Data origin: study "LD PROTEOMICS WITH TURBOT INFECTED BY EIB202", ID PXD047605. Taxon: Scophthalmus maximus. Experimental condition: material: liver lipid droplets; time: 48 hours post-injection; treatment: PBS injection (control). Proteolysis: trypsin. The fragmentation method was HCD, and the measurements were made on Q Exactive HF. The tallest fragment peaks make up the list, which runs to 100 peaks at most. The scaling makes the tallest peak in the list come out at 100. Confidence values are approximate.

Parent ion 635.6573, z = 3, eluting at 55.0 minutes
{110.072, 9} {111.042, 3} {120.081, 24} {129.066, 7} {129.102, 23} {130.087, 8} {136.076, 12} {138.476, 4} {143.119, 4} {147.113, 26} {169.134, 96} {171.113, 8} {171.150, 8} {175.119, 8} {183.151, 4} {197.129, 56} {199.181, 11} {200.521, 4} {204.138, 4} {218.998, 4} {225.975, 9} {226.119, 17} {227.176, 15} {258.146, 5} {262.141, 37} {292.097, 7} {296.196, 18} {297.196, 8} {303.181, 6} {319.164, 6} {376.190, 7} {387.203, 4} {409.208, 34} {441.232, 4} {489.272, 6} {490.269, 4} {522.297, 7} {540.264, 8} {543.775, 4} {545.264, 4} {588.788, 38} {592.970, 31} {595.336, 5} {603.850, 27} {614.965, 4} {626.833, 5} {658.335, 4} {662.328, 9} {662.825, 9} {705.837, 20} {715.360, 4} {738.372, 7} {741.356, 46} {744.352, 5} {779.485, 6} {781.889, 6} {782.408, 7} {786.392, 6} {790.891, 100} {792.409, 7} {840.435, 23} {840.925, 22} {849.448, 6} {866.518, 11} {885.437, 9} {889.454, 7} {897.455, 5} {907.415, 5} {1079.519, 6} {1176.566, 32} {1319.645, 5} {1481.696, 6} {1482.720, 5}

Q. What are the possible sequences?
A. GAPVVASFPH[+57.0215]FYLAEDK [90%]

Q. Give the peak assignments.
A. 147.113 -> y1; 262.141 -> y2; 738.372 -> y6; 885.437 -> y7; 1079.519 -> y8; 540.264 -> y8^2; 1176.566 -> y9; 588.788 -> y9^2; 662.328 -> y10^2; 705.837 -> y11^2; 1481.696 -> y12; 741.356 -> y12^2; 790.891 -> y13^2; 840.435 -> y14^2; 592.970 -> y15^3; 129.066 -> b2; 226.119 -> b3; 129.102 -> y1-H2O; 130.087 -> y1-NH3; 781.889 -> y13-H2O^2; 143.119 -> internal VA-CO; 169.134 -> internal PV-CO; 171.113 -> internal VA; 197.129 -> internal PV; 258.146 -> internal VAS; 296.196 -> internal PVV; 715.360 -> internal PH[+57.0215]FYL; 786.392 -> internal PH[+57.0215]FYLA; 110.072 -> immonium H; 120.081 -> immonium F; 136.076 -> immonium Y; 662.825 -> y10^2 13C